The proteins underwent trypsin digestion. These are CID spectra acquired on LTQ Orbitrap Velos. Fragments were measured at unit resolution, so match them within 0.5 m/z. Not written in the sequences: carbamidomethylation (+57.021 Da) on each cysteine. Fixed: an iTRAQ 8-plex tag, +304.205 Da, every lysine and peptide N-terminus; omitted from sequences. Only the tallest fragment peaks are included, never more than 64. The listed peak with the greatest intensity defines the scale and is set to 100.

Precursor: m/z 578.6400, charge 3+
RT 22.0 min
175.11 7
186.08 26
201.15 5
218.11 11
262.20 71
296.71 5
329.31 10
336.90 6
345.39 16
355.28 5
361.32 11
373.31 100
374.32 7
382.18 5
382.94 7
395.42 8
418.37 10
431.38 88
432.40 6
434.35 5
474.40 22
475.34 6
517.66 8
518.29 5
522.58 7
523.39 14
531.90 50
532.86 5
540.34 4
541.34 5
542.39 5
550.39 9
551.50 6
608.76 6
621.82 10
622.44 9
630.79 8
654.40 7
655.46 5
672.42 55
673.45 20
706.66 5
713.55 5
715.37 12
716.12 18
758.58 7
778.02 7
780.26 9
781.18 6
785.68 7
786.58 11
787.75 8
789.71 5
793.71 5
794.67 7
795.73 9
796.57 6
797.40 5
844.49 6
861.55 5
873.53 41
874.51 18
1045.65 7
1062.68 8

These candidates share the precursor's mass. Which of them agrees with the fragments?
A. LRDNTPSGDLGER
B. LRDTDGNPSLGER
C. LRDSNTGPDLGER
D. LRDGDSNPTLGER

D fits best. b and y ions that find a matching peak: 10 for A, 12 for B, 11 for C and 19 for D.

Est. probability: 99%
Fragment matches: 361.32 y3, 474.40 y4, 672.42 y6, 336.90 y6^2, 786.58 y7, 873.53 y8, 418.37 b1, 345.39 b3^2, 861.55 b5, 431.38 b5^2, 1062.68 b7, 531.90 b7^2, 716.12 b11^2, 780.26 b12^2, 621.82 b9-H2O^2, 475.34 y4 isotope, 673.45 y6 isotope, 874.51 y8 isotope